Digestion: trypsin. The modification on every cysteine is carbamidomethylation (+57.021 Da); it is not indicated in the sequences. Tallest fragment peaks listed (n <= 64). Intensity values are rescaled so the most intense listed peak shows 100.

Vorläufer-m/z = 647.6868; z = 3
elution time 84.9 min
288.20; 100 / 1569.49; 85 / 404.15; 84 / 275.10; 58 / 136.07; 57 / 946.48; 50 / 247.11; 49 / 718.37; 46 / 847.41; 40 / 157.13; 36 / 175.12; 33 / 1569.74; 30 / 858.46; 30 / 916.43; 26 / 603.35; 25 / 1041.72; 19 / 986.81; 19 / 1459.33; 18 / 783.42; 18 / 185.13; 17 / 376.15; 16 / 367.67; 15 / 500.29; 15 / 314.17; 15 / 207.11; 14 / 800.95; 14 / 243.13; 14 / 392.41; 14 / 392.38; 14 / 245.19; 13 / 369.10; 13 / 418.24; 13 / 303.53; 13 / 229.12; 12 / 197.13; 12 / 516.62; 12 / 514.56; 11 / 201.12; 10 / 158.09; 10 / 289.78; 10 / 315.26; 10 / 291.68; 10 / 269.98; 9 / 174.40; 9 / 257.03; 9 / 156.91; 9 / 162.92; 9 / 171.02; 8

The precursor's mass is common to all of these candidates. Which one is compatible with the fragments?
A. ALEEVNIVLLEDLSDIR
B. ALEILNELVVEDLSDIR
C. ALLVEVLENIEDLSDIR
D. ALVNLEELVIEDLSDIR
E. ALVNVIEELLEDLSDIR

(B)
Count of matched b and y ions: 7 for A, 9 for B, 6 for C, 6 for D and 6 for E.

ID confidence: 99%
Annotation: a2 = 157.13; y1-NH3 = 158.09; y1 = 175.12; b2 = 185.13; y2 = 288.20; b3 = 314.17; y5 = 603.35; y6 = 718.37; b7 = 783.42; y7 = 847.41; y8 = 946.48